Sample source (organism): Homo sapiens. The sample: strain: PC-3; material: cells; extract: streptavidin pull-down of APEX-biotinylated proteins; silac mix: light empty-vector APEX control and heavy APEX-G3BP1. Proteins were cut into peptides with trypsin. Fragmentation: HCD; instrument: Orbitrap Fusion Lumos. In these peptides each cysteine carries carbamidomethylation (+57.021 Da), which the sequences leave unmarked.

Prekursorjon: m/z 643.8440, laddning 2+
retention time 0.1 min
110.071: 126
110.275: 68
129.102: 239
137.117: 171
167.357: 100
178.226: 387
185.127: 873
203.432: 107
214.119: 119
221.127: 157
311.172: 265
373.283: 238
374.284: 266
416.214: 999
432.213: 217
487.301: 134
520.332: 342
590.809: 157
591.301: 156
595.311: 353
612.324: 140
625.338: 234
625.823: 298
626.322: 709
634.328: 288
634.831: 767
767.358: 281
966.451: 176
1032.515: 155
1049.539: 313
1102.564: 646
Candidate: AR[Label:13C(6)15N(4)]AEEAEAQK[Label:13C(6)15N(2)]R[Label:13C(6)15N(4)], probability 65%
Neutral mass: 1285.673 Da
Matched peaks: 185.127 is y1+, 221.127 is b2-NH3+, 520.332 is y4+, 634.831 is precursor-H2O++, 767.358 is b7+, 966.451 is b9+, 1032.515 is y9-NH3+, 1049.539 is y9+, 1102.564 is b10+